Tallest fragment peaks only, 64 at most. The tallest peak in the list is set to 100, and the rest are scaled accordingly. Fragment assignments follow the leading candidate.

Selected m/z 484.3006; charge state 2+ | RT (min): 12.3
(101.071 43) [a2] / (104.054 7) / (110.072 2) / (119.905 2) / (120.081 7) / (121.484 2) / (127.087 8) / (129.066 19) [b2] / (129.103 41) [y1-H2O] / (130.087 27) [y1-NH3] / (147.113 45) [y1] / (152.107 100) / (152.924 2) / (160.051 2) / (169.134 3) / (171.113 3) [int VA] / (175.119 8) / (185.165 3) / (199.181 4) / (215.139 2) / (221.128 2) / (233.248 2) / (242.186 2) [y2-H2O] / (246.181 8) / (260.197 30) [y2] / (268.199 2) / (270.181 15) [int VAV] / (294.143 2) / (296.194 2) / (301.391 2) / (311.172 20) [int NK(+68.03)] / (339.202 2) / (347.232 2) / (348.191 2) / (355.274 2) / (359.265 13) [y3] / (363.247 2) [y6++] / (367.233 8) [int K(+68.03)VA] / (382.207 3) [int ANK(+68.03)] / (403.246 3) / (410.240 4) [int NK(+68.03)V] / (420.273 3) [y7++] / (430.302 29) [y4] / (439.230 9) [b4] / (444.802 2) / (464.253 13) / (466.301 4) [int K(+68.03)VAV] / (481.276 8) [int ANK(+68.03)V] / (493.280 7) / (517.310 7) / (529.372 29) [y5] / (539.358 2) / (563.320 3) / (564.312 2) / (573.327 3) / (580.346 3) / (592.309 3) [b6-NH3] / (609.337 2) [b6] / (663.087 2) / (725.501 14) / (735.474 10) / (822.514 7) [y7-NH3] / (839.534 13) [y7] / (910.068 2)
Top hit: GANK(+68.03)VAVIK
Chance of being right: 0.90
Formula: C44H78N12O12
Mass error: +0.4 ppm
Source protein: Large ribosomal subunit protein bL12 (rplL, P0A7K4)
Protein's organism: Escherichia coli
Precursor neutral mass: 966.587 Da

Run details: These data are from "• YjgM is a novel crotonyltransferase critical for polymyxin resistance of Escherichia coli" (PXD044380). The sample is from Escherichia coli. Recorded for this sample: material: whole-cell protein; genotype: wild type; extract: crotonyl-lysine peptide enrichment. Peptides were produced with trypsin as the protease. Peptides were fragmented with HCD and the spectra were recorded on Q Exactive.